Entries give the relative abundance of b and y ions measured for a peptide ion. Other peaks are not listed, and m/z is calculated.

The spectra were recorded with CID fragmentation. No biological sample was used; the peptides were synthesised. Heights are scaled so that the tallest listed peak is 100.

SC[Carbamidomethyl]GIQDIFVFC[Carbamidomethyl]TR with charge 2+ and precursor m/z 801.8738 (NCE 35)
248.070	4	b2
276.167	4	y2
305.091	9	b3
418.175	14	b4
436.197	33	y3
529.260	3	y8(2+)
546.234	8	b5
583.266	100	y4
661.261	11	b6
678.342	2	y11(2+)
682.334	51	y5
758.358	4	y12(2+)
774.345	39	b7
829.403	96	y6
921.413	18	b8
942.487	19	y7
1020.482	40	b9
1057.514	35	y8
1167.550	17	b10
1185.572	57	y9
1298.656	3	y10
1327.581	3	b11
1355.678	17	y11
1428.629	2	b12

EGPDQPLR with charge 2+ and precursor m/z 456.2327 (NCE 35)
175.119	8	y1
288.203	3	y2
363.201	18	y6(2+)
385.256	100	y3
391.711	2	y7(2+)
399.151	5	b4
513.314	11	y4
527.210	2	b5
624.262	1	b6
628.341	2	y5
725.394	1	y6

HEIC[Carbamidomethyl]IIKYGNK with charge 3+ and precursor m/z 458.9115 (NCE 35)
147.113	8	y1
261.156	1	y2
267.109	35	b2
270.615	12	b4(2+)
305.171	19	y5(2+)
318.177	18	y3
327.157	4	b5(2+)
361.713	26	y6(2+)
380.193	14	b3
383.699	3	b6(2+)
418.255	3	y7(2+)
481.241	96	y4
498.271	16	y8(2+)
529.279	12	b8(2+)
540.224	74	b4
554.813	78	y9(2+)
557.789	9	b9(2+)
609.336	84	y5
614.811	42	b10(2+)
619.334	43	y10(2+)
653.308	100	b5
722.420	32	y6
766.392	64	b6
835.504	7	y7
894.487	4	b7
995.534	4	y8

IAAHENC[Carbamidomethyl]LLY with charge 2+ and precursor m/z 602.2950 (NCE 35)
182.081	18	y1
295.165	16	y2
393.224	3	b4
398.674	4	b7(2+)
455.216	56	b8(2+)
510.234	1	y8(2+)
511.758	100	b9(2+)
522.267	2	b5
545.753	4	y9(2+)
568.280	2	y4
636.310	4	b6
796.341	8	b7
811.365	3	y6
909.425	66	b8
1022.509	37	b9

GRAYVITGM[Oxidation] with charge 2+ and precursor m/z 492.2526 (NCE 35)
166.053	21	y1
223.075	25	y2
324.122	80	y3
409.730	2	b8(2+)
437.206	29	y4
448.230	8	b4
463.742	2	y8(2+)
536.275	6	y5
547.299	34	b5
660.383	100	b6
761.430	40	b7
770.375	1	y7
818.452	22	b8

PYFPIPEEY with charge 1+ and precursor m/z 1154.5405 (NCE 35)
408.192	19	b3
505.245	19	b4
537.219	100	y4
618.329	76	b5
650.303	3	y5
715.381	3	b6
747.356	80	y6
844.424	13	b7
894.424	42	y7
973.467	32	b8

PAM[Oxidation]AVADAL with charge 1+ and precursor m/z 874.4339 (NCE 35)
316.133	11	b3
318.166	3	y3
387.170	19	b4
389.203	2	y4
486.238	38	b5
488.271	3	y5
557.275	43	b6
559.309	2	y6
672.302	84	b7
706.344	8	y7
743.339	100	b8
777.381	1	y8

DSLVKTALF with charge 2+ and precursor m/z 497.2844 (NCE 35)
166.086	31	y1
203.066	7	b2
279.170	9	y2
316.150	16	b3
350.207	2	y3
396.255	19	y7(2+)
414.745	7	b8(2+)
415.219	39	b4
439.771	3	y8(2+)
451.255	7	y4
543.314	2	b5
579.350	58	y5
644.361	2	b6
678.419	65	y6
715.398	12	b7
791.503	21	y7
828.483	100	b8